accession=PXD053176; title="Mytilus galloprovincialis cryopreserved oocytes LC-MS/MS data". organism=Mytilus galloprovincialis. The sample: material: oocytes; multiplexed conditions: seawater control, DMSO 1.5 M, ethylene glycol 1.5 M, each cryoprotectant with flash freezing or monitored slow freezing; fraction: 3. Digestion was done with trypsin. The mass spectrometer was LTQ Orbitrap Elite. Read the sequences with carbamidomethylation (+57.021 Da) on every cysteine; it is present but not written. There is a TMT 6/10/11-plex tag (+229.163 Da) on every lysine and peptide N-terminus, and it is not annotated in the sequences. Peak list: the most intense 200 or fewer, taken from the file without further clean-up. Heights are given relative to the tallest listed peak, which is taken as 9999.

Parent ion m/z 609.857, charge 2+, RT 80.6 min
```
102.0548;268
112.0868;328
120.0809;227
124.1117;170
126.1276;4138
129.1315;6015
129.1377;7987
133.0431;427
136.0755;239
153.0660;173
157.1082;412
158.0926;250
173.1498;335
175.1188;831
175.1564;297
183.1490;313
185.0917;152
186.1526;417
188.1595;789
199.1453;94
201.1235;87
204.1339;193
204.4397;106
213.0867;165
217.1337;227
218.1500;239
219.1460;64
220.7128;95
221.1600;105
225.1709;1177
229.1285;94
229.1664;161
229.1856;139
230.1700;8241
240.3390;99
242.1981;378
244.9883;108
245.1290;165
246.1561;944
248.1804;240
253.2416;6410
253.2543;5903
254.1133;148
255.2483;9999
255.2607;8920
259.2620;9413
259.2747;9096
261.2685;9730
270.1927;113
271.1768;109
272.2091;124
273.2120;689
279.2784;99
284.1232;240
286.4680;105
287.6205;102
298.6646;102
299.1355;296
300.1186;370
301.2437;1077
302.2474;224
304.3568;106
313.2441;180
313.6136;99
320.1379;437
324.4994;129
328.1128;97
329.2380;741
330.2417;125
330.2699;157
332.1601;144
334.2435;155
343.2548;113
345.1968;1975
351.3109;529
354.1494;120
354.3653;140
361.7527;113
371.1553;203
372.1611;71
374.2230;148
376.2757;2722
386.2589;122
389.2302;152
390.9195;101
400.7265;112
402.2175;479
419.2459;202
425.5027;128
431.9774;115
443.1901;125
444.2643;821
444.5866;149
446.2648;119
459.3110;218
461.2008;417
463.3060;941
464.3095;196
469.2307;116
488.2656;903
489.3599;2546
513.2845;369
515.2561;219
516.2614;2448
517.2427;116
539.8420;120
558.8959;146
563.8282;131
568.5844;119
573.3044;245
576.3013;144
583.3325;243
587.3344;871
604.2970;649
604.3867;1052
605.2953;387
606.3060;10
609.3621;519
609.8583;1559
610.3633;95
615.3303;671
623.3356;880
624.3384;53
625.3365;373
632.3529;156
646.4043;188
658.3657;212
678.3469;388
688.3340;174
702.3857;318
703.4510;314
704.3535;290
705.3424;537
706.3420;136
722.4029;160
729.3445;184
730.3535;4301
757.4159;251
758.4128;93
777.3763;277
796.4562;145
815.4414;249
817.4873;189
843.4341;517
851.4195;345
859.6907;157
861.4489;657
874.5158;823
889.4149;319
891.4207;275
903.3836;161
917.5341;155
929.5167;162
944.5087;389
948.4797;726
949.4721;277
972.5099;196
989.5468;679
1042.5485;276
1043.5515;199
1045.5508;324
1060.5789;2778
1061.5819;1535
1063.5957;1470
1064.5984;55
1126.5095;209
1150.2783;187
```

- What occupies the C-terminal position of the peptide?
  K (lysine).

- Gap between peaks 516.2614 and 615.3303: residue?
  The gap is 99.0689, which matches valine (V), residue mass 99.0684.

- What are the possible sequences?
  DGNVDLK 99%

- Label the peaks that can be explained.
  126.1276 reporter ion; 129.1315 reporter ion; 129.1377 reporter ion; 230.1700 tag ion; 345.1968 b1+; 374.2230 a2+; 376.2757 y1+; 402.2175 b2+; 488.2656 a3+; 489.3599 y2+; 516.2614 b3+; 587.3344 a4+; 604.3867 y3+; 609.8583 p++; 610.3633 p++ isotope; 615.3303 b4+; 703.4510 y4+; 730.3535 b5+; 815.4414 a6+; 817.4873 y5+; 843.4341 b6+; 874.5158 y6+

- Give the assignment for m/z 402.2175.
  m/z: 402.2175 | Ion: b2+ | Description: the first 2 residues (DG), charge 1+

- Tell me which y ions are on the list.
  y1, y2, y3, y4, y5 and y6.